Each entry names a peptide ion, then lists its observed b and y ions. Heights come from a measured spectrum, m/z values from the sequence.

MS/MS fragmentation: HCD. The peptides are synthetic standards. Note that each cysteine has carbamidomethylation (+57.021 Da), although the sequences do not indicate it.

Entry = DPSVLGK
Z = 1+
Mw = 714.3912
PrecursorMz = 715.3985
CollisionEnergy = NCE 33
Mass                  relative abundance    Ion
147.113               120                   y1
204.134               280                   y2
213.087               70                    b2
300.119               450                   b3
317.218               739                   y3
399.187               270                   b4
416.287               190                   y4
503.319               100                   y5
512.271               290                   b5
569.293               110                   b6
600.372               999                   y6

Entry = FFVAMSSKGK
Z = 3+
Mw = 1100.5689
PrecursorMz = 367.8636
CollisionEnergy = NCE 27
Mass                  relative abundance    Ion
147.113               80                    y1
204.134               100                   y2
253.650               30                    y5++
295.144               220                   b2
319.171               100                   y6++
332.229               90                    y3
354.689               150                   y7++
394.213               80                    b3
404.223               140                   y8++
419.261               160                   y4
465.250               30                    b4
477.758               50                    y9++
506.293               709                   y5
637.334               679                   y6
708.371               999                   y7
807.439               70                    y8

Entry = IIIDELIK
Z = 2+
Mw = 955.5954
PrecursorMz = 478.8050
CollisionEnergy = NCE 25
Mass                  relative abundance    Ion
147.113               20                    y1
227.175               290                   b2
260.197               20                    y2
365.721               10                    y6++
422.263               20                    y7++
502.324               30                    y4
584.329               30                    b5
617.350               110                   y5
730.435               999                   y6
843.519               150                   y7

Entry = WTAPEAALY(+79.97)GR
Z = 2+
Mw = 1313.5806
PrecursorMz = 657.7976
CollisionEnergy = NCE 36
Mass                  relative abundance    Ion
175.119               130                   y1
232.140               80                    y2
288.134               120                   b2
359.171               10                    b3
475.170               170                   y3
478.716               320                   y8++
514.234               10                    y9++
588.254               250                   y4
659.291               440                   y5
730.328               719                   y6
859.371               250                   y7
956.424               999                   y8
1027.461              290                   y9
1128.509              140                   y10

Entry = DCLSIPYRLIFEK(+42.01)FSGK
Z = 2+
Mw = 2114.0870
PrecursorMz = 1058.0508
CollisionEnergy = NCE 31
Mass                  relative abundance    Ion
147.113               260                   y1
204.134               669                   y2
276.065               849                   b2
291.166               999                   y3
389.149               370                   b3
438.235               719                   y4
476.181               450                   b4
608.340               460                   y5
737.383               250                   y6
763.922               470                   y12++
820.464               60                    y13++
863.980               50                    y14++
884.451               350                   y7
920.522               110                   y15++
997.535               70                    y8
1000.537              400                   y16++
1005.482              70                    b8
1118.566              50                    b9
1231.650              310                   b10
1378.719              200                   b11
1507.761              380                   b12
1526.837              989                   y12
1677.867              160                   b13
1726.953              70                    y14
1824.935              150                   b14

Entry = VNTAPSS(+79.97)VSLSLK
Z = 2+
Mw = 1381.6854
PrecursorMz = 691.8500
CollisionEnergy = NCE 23
Mass                  relative abundance    Ion
147.113               30                    y1
214.119               190                   b2
260.197               20                    y2
315.166               240                   b3
347.229               70                    y3
386.203               350                   b4
460.313               20                    y4
499.252               270                   y9++
534.770               40                    y10++
547.345               50                    y5
585.294               110                   y11++
646.413               10                    y6
997.497               999                   y9
1068.534              150                   y10
1123.503              10                    b11
1169.581              200                   y11

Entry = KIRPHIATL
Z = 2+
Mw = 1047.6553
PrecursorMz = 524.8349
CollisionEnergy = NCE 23
Mass                  relative abundance    Ion
132.102               20                    y1
233.150               330                   y2
242.186               30                    b2
304.187               70                    y3
373.245               200                   b6++
398.287               140                   b3
408.764               799                   b7++
459.288               999                   b8++
632.399               160                   b5
651.382               100                   y6
745.483               240                   b6
807.484               90                    y7
816.520               310                   b7
920.568               90                    y8

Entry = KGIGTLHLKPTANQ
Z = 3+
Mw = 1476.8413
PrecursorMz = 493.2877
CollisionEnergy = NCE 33
Mass                  relative abundance    Ion
147.076               999                   y1
186.124               30                    b2
261.119               120                   y2
299.208               40                    b3
354.214               130                   b7++
410.756               20                    b8++
454.751               40                    y8++
457.277               40                    b5
474.803               40                    b9++
523.329               40                    b10++
530.257               60                    y5
570.361               120                   b6
573.853               40                    b11++
590.328               40                    y11++
609.372               170                   b12++
646.870               10                    y12++
666.393               140                   b13++
707.420               60                    b7
771.436               30                    y7
820.504               100                   b8
908.495               10                    y8
948.599               50                    b9

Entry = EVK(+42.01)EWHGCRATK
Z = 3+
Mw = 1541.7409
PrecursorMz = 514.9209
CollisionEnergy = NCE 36
Mass                  relative abundance    Ion
147.113               120                   y1
229.118               20                    b2
248.160               60                    y2
346.679               60                    y6++
399.224               20                    b3
415.208               779                   y7++
475.299               30                    y4
508.248               350                   y8++
572.769               430                   y9++
635.329               100                   y5
657.822               729                   y10++
692.351               999                   y6
707.356               60                    y11++
829.410               410                   y7
851.405               20                    b6
1015.489              150                   y8
1144.532              20                    y9

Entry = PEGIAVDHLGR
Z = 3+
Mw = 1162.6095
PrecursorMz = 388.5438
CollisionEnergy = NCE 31
Mass                  relative abundance    Ion
175.119               190                   y1
227.103               300                   b2
232.140               420                   y2
241.645               470                   y4++
284.124               230                   b3
299.159               260                   y5++
345.224               659                   y3
348.693               190                   y6++
384.212               569                   y7++
397.208               130                   b4
410.203               50                    b8++
440.754               80                    y8++
468.245               160                   b5
469.264               310                   y9++
482.283               849                   y4
533.786               100                   y10++
567.314               40                    b6
597.310               999                   y5
682.341               70                    b7
696.379               559                   y6
767.416               879                   y7